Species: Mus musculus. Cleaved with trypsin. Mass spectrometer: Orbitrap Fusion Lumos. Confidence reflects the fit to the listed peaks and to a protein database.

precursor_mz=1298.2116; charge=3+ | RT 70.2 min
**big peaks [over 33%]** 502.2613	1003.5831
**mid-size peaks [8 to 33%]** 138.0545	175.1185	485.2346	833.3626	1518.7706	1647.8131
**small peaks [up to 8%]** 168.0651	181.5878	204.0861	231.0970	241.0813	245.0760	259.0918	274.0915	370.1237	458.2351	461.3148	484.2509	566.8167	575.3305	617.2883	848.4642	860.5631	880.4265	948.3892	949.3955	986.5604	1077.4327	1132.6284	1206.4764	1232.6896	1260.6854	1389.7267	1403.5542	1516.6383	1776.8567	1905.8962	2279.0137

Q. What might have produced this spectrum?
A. [TMTpro]-RGSLGIDEQEEEEEEEDIS[Phospho]QEEDSEDPTER [secure, 99%]

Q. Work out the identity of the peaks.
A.
175.1185 y1
502.2613 y4
617.2883 y5
833.3626 y7
948.3892 y8
1077.4327 y9
1206.4764 y10
461.3148 b1
1003.5831 b7
1132.6284 b8
566.8167 b8++
1260.6854 b9
1389.7267 b10
1518.7706 b11
1647.8131 b12
1776.8567 b13
1905.8962 b14
2279.0137 b17
484.2509 y4-H2O
485.2346 y4-NH3
1403.5542 y12-H3PO4
1516.6383 y13-H3PO4
986.5604 b7-NH3
880.4265 b13-NH3++
1232.6896 a9
231.0970 internal TE
241.0813 internal EE-H2O
245.0760 internal DE
259.0918 internal EE
949.3955 y8 isotope

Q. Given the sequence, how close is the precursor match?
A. The computed m/z is 1298.2119; the error is therefore -0.3 ppm.

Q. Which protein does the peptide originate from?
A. Immunoglobulin superfamily member 3 (Igsf3, Q6ZQA6), residues 1001 to 1030.